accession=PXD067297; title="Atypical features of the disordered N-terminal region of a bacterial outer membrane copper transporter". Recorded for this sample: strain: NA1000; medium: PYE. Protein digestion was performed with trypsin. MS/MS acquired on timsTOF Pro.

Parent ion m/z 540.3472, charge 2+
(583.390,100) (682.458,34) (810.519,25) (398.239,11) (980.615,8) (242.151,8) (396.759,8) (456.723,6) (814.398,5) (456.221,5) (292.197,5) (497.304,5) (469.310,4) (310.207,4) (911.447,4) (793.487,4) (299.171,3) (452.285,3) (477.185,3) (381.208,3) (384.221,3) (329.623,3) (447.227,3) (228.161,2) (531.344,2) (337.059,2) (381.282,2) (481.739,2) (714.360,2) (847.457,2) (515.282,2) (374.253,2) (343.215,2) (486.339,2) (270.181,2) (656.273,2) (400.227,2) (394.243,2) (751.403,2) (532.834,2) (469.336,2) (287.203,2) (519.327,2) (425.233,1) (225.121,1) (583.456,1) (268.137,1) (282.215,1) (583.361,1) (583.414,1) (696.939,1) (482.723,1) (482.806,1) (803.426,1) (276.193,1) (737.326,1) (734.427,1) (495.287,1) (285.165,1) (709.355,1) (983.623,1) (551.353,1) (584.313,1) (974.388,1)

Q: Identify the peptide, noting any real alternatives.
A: VGLQVPLVVR, 0.99

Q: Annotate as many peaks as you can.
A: 242.151 int(LQ); 270.181 b3; 292.197 y5++; 299.171 int(GLQ); 381.208 b4-NH3; 398.239 b4; 469.310 y4-NH3; 486.339 y4; 497.304 b5; 531.344 precursor-H2O++; 583.390 y5; 682.458 y6; 793.487 y7-NH3; 810.519 y7; 980.615 y9

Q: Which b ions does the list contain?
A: b3, b4 and b5.

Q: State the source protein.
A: Succinate--CoA ligase [ADP-forming] subunit beta (sucC, B8GYZ1), residues 349 to 358.

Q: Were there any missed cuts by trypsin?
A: Count: 0.